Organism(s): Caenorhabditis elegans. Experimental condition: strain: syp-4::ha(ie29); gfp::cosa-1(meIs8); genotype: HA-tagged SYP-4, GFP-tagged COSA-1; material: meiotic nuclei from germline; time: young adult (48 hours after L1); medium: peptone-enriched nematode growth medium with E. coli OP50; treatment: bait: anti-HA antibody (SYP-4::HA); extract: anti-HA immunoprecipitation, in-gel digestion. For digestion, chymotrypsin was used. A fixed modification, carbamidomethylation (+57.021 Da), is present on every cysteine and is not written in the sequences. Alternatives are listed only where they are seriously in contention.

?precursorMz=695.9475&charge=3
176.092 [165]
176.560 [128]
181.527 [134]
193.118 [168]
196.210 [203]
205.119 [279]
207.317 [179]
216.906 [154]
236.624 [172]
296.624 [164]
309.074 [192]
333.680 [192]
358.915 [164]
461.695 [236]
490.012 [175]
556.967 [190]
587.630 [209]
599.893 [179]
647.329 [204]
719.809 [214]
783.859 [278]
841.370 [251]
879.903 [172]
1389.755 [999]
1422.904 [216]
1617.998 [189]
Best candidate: DCEDKSDEKGCDKCPSR (highly likely, 90%)
Mods: only the fixed ones
Calculated monoisotopic mass: 2084.8198 Da
Cleavages seen: 5 of 16
Protein: LDL receptor repeat-containing protein egg-2 (egg-2, Q21629)
Peptide ends: one end was not made by the enzyme
Order not shown by the fragments: D1-E3, S6-G10, C11-D12, K13-R17
Peak annotations:
176.092 [165] <?>
176.560 [128] <?>
181.527 [134] <?>
193.118 [168] <?>
196.210 [203] <?>
205.119 [279] <?>
207.317 [179] <?>
216.906 [154] <?>
236.624 [172] <?>
296.624 [164] <?>
309.074 [192] <?>
333.680 [192] <?>
358.915 [164] <?>
461.695 [236] <y7^2>
490.012 [175] <?>
556.967 [190] <?>
587.630 [209] <?>
599.893 [179] <?>
647.329 [204] <y5>
719.809 [214] <y12^2>
783.859 [278] <y13^2>
841.370 [251] <y14^2>
879.903 [172] <?>
1389.755 [999] <?>
1422.904 [216] <?>
1617.998 [189] <?>